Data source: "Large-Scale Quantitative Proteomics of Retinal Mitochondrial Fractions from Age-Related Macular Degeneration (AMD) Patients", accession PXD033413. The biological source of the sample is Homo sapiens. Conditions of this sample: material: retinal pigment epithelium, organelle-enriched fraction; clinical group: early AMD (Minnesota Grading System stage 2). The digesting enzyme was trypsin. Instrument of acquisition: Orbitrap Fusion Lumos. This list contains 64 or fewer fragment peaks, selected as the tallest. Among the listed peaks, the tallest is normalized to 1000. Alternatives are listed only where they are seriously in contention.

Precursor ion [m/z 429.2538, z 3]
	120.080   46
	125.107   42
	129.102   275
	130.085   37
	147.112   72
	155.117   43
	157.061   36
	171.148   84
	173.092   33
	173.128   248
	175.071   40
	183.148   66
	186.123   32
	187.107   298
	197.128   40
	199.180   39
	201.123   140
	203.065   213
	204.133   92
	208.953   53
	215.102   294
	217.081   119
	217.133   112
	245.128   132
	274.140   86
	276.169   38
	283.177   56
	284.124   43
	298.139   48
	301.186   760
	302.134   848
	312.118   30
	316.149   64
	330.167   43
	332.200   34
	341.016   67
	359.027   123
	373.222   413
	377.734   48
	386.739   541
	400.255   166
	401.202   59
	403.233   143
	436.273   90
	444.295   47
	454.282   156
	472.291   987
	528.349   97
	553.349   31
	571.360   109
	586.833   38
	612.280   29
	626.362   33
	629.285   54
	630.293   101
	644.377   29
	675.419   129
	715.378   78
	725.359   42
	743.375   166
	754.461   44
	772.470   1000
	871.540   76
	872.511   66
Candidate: LSDVVPFKVPGK
Match probability: 0.99
Modified residues: none; Chemical formula: C61H100N14O16; Calculated mass: 1284.7442 Da; Precursor mass error: -3.6 ppm; Cleavages seen: 11 of 11; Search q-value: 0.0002; Protein: Trifunctional enzyme subunit beta, mitochondrial (HADHB, P55084); Position in protein: 261-272; Species: Homo sapiens; Observed mass: 1284.740 Da; Specificity: one end was not made by the enzyme; Order not shown by the fragments: none
Matched peaks:
	120.080   46 (F immonium)
	125.107   42 (none)
	129.102   275 (y_1-H2O+)
	130.085   37 (y_1-NH3+)
	147.112   72 (y_1+)
	155.117   43 (none)
	157.061   36 (none)
	171.148   84 (none)
	173.092   33 (none)
	173.128   248 (a_2+)
	175.071   40 (internal-SD-CO)
	183.148   66 (none)
	186.123   32 (y_2-H2O+)
	187.107   298 (y_2-NH3+)
	197.128   40 (internal-VP)
	199.180   39 (none)
	201.123   140 (b_2+)
	203.065   213 (internal-SD)
	204.133   92 (y_2+)
	208.953   53 (none)
	215.102   294 (internal-DV)
	217.081   119 (none)
	217.133   112 (internal-PF-CO)
	245.128   132 (internal-PF)
	274.140   86 (none)
	276.169   38 (internal-FK)
	283.177   56 (y_3-H2O+)
	284.124   43 (internal-SDV-H2O)
	298.139   48 (b_3-H2O+)
	301.186   760 (y_3+)
	302.134   848 (internal-SDV)
	312.118   30 (none)
	316.149   64 (b_3+)
	330.167   43 (none)
	332.200   34 (none)
	341.016   67 (none)
	359.027   123 (none)
	373.222   413 (internal-PFK)
	377.734   48 (none)
	386.739   541 (y_7++)
	400.255   166 (y_4+)
	401.202   59 (internal-SDVV)
	403.233   143 (none)
	436.273   90 (y_8++)
	444.295   47 (none)
	454.282   156 (none)
	472.291   987 (internal-VPFK)
	528.349   97 (y_5+)
	553.349   31 (none)
	571.360   109 (none)
	586.833   38 (y_11++)
	612.280   29 (none)
	626.362   33 (internal-PFKVPG)
	629.285   54 (none)
	630.293   101 (none)
	644.377   29 (none)
	675.419   129 (y_6+)
	715.378   78 (none)
	725.359   42 (none)
	743.375   166 (none)
	754.461   44 (none)
	772.470   1000 (y_7+)
	871.540   76 (y_8+)
	872.511   66 (none)